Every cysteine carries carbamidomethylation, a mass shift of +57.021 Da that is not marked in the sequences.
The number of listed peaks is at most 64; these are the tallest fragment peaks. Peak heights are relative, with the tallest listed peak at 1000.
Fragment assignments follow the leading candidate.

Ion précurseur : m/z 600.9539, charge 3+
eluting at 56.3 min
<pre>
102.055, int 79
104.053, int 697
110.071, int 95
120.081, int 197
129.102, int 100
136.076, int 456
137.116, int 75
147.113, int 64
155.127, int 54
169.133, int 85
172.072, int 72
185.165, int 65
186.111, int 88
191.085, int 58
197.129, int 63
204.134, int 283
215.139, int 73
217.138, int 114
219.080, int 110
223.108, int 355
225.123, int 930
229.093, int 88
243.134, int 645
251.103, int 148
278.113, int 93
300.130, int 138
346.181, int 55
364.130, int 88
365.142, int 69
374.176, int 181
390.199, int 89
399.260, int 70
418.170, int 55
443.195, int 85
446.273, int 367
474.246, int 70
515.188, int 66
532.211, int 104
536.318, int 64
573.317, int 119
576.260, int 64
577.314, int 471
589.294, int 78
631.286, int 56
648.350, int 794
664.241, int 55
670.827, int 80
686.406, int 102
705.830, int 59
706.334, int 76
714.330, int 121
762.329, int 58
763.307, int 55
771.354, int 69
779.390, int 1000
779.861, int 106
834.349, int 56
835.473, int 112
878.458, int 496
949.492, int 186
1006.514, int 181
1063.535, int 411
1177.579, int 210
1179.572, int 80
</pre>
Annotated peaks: 446.273: y4, 577.314: y5, 648.350: y6, 779.390: y7, 390.199: y7++, 878.458: y8, 949.492: y9, 1006.514: y10, 1063.535: y11, 1177.579: y12, 589.294: y12++, 670.827: y13++, 779.861: y15++, 243.134: b2, 374.176: b3, 705.830: y14-NH3++, 771.354: y15-NH3++, 225.123: b2-H2O, 443.195: b4-H2O, 834.349: b8-H2O, 762.329: b15-NH3++, 102.055: a1, 215.139: a2, 346.181: a3, 172.072: internal NG, 191.085: internal MS-CO, 219.080: internal MS, 223.108: internal SY-CO, 229.093: internal NGG, 251.103: internal SY, 278.113: internal YN, 300.130: internal NGGA, 365.142: internal SYN, 104.053: imm(M), 136.076: imm(Y), 706.334: y14-NH3++ isotope
Proposed peptide: [Acetyl]-SIMSYNGGAVMAMKGKN
Estimated confidence: 0.99
Precursor error: +1.7 ppm; Bond coverage: 12 of 16; Taxon: Homo sapiens; Precursor neutral mass: 1799.840 Da

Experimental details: Derived from Homo sapiens. Conditions of this sample: strain: Jurkat; extract: K-GG peptide immunoprecipitation; method: SILAC triple labelling (light/medium/heavy), basic reversed-phase fractionation; fraction: basic reversed-phase fraction 3. Fragmentation = HCD.